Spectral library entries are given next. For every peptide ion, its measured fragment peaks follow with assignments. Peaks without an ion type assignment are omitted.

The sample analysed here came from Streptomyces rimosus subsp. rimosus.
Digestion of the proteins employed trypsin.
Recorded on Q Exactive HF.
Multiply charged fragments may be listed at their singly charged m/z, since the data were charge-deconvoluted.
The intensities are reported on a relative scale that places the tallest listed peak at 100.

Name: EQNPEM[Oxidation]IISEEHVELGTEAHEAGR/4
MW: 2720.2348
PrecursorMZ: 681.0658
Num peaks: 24
199.1083 16 int. PE-CO
201.1240 24 int. IS
227.1032 20 int. PE
240.0985 36 b2-H2O
258.1091 22 b2
303.1782 14 y3
354.1417 16 b3-H2O
374.1384 30 int. PEM[Oxidation]
432.2207 25 y4
569.2790 38 y5
640.3167 35 y6
870.4161 19 y8
927.4308 59 y9
1040.5173 51 y10
1151.5374 28 y11-H2O
1169.5569 64 y11
1268.6292 37 y12
1405.6821 47 y13
1534.7292 14 y14
1750.8035 100 y16
1863.8855 85 y17
1976.9685 44 y18
2124.0103 34 y19
2350.0991 33 y21
Assignment confidence: 99%